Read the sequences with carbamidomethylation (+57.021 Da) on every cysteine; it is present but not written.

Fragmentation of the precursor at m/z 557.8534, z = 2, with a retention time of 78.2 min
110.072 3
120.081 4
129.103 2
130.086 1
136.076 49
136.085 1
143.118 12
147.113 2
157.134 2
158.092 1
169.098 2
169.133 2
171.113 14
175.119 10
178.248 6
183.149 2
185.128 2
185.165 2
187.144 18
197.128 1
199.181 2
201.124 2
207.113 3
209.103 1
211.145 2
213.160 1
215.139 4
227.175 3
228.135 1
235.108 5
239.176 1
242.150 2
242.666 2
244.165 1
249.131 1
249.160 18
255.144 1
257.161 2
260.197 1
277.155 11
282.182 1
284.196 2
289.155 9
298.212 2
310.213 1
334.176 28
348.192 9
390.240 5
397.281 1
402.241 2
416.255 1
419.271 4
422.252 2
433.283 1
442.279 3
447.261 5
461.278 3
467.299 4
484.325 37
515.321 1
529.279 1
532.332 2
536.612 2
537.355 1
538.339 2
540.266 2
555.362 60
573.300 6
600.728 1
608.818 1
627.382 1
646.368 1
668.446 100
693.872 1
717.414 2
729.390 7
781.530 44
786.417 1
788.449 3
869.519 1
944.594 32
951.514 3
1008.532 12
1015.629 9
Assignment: VAYLLAPIVR, probability 0.99
Modifications: none; Chemical formula: C54H91N13O12; Theoretical neutral mass: 1113.6910 Da; Error: +1.1 ppm; Matched intensity: 79%; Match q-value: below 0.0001; Measured neutral mass: 1113.692 Da; Residues the ladder does not order: P7-V9
Assigned peaks: Y immonium 136.076; a2 143.118; internal-LA-CO 157.134; y1-NH3 158.092; internal-AP 169.098; b2 171.113; y1 175.119; internal-PI-CO 183.149; internal-LA 185.128; internal-IV-CO 185.165; internal-LL-CO 199.181; internal-AY-CO 207.113; internal-PI 211.145; internal-IV 213.160; internal-LL 227.175; internal-AY 235.108; internal-YL-CO 249.160; y2-NH3 257.161; internal-YL 277.155; internal-LAP 282.182; internal-LLA 298.212; internal-PIV 310.213; b3 334.176; internal-AYL 348.192; internal-YLL 390.240; b4 447.261; internal-AYLL 461.278; y4-NH3 467.299; y4 484.325; y5-NH3 538.339; y5 555.362; y6 668.446; y7 781.530; y8 944.594; y9 1015.629
Probable second peptide in the scan: TLAGIAHGYAANLIMR (3+), giving b2 215.139; y4 532.332; y5 646.368; y7 788.449; y8 951.514; y9 1008.532

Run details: The sample is from Moorella thermoacetica ATCC 39073. Proteins extracted with 1% SDS and 8 M urea, sonicated, trypsin digested, C18 spin column cleanup; EASY-nano-LC 1200 coupled to Orbitrap Fusion Lumos, DDA, label-free. Sample details: strain: ATCC 39073. Proteins were subjected to digestion with trypsin. Fragmentation: HCD; instrument: Orbitrap Fusion Lumos.